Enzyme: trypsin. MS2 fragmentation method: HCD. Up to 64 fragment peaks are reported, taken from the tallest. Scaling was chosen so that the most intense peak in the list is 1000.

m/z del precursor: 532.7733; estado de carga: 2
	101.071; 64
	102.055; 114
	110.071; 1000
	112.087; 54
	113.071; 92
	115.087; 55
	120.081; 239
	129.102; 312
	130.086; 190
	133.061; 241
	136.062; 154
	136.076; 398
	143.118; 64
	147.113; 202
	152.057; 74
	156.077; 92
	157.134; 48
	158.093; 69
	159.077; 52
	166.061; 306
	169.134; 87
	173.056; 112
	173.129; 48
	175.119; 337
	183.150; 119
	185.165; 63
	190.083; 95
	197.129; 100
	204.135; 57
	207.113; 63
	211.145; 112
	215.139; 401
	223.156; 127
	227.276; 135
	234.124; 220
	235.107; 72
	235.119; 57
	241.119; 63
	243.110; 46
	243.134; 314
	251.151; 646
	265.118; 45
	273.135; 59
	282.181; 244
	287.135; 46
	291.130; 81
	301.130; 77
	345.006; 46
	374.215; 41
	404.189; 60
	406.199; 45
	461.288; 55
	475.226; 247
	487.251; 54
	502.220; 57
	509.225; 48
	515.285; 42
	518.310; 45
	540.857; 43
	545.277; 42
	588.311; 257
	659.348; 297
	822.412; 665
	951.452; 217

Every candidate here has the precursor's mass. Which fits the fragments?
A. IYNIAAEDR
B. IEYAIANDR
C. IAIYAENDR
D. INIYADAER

B (IEYAIANDR). b and y ions matched in the spectrum: 2 for A, 9 for B, 3 for C and 2 for D.

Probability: 0.99
Peak assignments:
175.119	y1 +R
404.189	y3 +ND
475.226	y4 +A
588.311	y5 +I
659.348	y6 +A
822.412	y7 +Y
951.452	y8 +E
243.134	b2 +IE
406.199	b3 +Y
158.093	y1-NH3
215.139	a2
102.055	imm. E
112.087	imm. R-NH3
136.076	imm. Y